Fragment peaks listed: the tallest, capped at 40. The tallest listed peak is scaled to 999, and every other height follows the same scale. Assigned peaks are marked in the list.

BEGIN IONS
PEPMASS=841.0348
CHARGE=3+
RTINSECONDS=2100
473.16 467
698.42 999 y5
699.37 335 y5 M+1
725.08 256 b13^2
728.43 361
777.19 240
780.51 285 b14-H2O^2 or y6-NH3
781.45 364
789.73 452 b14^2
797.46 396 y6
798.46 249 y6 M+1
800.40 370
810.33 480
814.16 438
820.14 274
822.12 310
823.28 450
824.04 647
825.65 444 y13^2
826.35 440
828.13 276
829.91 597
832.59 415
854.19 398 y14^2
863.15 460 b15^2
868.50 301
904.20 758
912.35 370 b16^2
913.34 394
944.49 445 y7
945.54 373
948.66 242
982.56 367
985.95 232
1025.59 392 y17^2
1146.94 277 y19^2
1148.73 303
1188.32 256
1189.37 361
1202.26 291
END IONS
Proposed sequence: EVDQNNDGKIDYGEFVEM[Oxidation]M[Oxidation]QK, 90%
Modified residues: oxidation on M18 and oxidation on M19
Calculated monoisotopic mass: 2520.0785 Da
Mass error: +1.6 ppm
Matched intensity: 37%
Backbone bonds with an ion: 8 of 20
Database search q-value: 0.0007

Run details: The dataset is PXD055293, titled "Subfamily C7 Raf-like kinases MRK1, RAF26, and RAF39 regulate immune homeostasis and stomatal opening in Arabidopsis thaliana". Derived from Arabidopsis thaliana. Conditions of this sample: extract: anti-GFP immunoprecipitation. The proteins were cleaved with trypsin. What were the spectra measured on? Orbitrap Fusion. Low-resolution MS/MS; allow 0.5 m/z on fragment masses.